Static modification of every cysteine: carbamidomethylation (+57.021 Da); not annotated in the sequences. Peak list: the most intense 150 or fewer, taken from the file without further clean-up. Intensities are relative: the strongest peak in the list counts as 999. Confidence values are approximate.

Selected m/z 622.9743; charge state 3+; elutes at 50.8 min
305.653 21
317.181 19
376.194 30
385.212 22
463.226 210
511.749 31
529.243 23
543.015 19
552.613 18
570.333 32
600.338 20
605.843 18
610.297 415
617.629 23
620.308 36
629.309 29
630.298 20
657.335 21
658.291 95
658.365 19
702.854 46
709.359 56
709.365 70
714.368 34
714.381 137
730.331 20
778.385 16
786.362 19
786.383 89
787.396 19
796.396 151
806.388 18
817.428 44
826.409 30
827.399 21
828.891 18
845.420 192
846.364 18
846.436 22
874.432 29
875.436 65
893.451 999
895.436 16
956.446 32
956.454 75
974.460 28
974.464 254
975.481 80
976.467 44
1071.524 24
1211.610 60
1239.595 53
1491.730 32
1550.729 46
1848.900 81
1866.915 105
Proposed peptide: TSKPGVSGMEPSVFSSNR
ID confidence: almost certain, 99%
Lower-ranked matches: none found
Modifications: none; Molecular formula: C78H127N23O28S; Calculated mass: 1865.8942 Da; Precursor mass error: +3.7 ppm; Explained intensity: 72%; Bond coverage: 10 of 17; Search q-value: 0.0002; From protein: Uncharacterized protein (A0A6M4B9T0); Protein positions: 607-624; Neutral mass: 1865.901 Da; Order taken from the database: T1-K3, P4-V6, S7-G8, S16-R18
Ion assignments:
| m/z | ion |
|---|---|
| 305.65 | y5²⁺ |
| 317.18 | b3 |
| 376.19 | y3 |
| 463.23 | y4 |
| 511.75 | y9²⁺ |
| 529.24 | internal-PGVSGM |
| 570.33 | b6 |
| 610.30 | y5 |
| 620.31 | b13-H2O²⁺ |
| 629.31 | b13²⁺ |
| 702.85 | b14²⁺ |
| 709.37 | y6 |
| 714.38 | b8 |
| 778.39 | y7-H2O |
| 796.40 | y7 |
| 817.43 | a9 |
| 827.40 | b9-H2O |
| 845.42 | b9 |
| 874.43 | y17-H2O²⁺ |
| 875.44 | y8-H2O |
| 893.45 | y8 |
| 956.45 | b10-H2O |
| 974.46 | b10 |
| 1071.52 | b11 |
| 1239.60 | b13-H2O |
| 1491.73 | b15 |
| 1550.73 | y15 |
| 1866.92 | prec |

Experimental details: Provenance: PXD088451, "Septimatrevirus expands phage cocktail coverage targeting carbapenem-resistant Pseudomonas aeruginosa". The peptides come from proteins digested with trypsin. Analysis was carried out on timsTOF HT.